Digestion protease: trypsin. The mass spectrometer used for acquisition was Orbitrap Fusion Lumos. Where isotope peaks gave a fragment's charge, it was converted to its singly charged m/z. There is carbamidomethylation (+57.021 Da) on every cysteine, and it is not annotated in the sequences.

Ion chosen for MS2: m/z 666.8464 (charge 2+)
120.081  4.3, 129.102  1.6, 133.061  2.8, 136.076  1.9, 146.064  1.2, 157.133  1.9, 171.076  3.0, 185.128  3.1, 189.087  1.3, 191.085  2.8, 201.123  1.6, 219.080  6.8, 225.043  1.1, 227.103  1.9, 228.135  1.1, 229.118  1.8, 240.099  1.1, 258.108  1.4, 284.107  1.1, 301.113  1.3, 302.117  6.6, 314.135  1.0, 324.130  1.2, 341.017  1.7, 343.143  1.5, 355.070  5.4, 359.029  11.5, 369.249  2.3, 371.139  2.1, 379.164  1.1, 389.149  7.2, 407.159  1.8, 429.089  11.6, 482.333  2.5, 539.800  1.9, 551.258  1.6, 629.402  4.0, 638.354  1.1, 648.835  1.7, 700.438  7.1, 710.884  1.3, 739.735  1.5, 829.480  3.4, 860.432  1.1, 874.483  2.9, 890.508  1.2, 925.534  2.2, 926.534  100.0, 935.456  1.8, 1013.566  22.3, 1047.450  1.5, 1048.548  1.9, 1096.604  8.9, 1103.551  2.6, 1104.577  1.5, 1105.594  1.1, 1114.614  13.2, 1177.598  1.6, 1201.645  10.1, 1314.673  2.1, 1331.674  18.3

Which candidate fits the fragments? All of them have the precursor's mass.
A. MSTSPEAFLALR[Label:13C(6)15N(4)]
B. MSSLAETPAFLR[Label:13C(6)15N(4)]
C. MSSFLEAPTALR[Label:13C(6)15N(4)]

Choice A, MSTSPEAFLALR[Label:13C(6)15N(4)]. Matches (b and y ions) = 12 for A, 4 for B and 5 for C.

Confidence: high, 99%
Fragment assignments: 185.128 [y1]; 369.249 [y3]; 482.333 [y4]; 629.402 [y5]; 700.438 [y6]; 829.480 [y7]; 926.534 [y8]; 1013.566 [y9]; 1114.614 [y10]; 1201.645 [y11]; 219.080 [b2]; 407.159 [b4]; 1096.604 [y10-H2O]; 302.117 [b3-H2O]; 389.149 [b4-H2O]; 191.085 [a2]; 379.164 [a4]; 171.076 [internal ST-H2O]; 189.087 [internal ST]; 227.103 [internal PE]; 314.135 [internal SPE]; 120.081 [immonium F]